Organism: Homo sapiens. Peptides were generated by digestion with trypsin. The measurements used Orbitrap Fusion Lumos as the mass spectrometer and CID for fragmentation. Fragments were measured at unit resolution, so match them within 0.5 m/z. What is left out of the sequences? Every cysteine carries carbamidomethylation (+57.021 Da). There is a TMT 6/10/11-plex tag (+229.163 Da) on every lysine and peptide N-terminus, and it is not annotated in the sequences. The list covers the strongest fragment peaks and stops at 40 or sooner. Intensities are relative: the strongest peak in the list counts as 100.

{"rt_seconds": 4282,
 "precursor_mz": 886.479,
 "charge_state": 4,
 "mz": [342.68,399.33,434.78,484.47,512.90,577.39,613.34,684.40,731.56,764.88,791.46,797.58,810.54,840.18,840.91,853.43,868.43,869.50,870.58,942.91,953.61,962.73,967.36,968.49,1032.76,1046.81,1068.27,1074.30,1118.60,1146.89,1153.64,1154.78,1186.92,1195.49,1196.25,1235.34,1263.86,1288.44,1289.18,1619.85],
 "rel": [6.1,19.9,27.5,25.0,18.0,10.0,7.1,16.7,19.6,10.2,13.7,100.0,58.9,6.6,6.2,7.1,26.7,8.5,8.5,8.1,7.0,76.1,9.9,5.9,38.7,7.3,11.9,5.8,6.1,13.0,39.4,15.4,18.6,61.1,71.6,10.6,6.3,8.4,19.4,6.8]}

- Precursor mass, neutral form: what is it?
  Multiplying (m/z − 1.00728) by 4 gives a neutral mass of 3541.887 Da.

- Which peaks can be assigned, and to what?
  m/z 1074.30: y8
m/z 1619.85: y13
m/z 810.54: y13²⁺
m/z 1032.76: y15²⁺ +SK
m/z 1068.27: y16²⁺ +A
m/z 1118.60: y17²⁺ +T
m/z 1195.49: y19²⁺ +PG
m/z 1288.44: y21²⁺ +GE
m/z 613.34: b4
m/z 684.40: b5 +A
m/z 342.68: b5²⁺
m/z 399.33: b6²⁺ +L
m/z 868.43: b7 +A
m/z 434.78: b7²⁺
m/z 967.36: b8 +V
m/z 484.47: b8²⁺
m/z 512.90: b9²⁺ +G
m/z 1153.64: b10 +E
m/z 577.39: b10²⁺
m/z 962.73: b16²⁺
m/z 1046.81: b18²⁺ +PA
m/z 1235.34: b21²⁺ +S(ph)PI
m/z 1263.86: b22²⁺ +G
m/z 731.56: b14-H2O²⁺
m/z 953.61: b16-H2O²⁺
m/z 797.58: b6 or y19³⁺
m/z 1146.89: y19-H3PO4²⁺ or y18²⁺
m/z 869.50: b7 13C
m/z 968.49: b8 13C
m/z 1154.78: b10 13C

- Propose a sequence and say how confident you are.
  1) VAVNALAVGEPGTASKPAS(ph)PIGGPTQEEK, 0.90
2) VAVNALAVGEPGTASKPASPIGGPT(ph)QEEK, 0.05
Same sequence; the site is what is uncertain.

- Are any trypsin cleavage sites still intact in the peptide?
  No missed sites.

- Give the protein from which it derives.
  E1A-binding protein p400 (EP400, Q96L91), residues 1714 to 1742.

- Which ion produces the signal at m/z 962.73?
  m/z 962.73 is assigned as b16²⁺, that is, the first 16 residues (VAVNALAVGEPGTASK), charge 2+.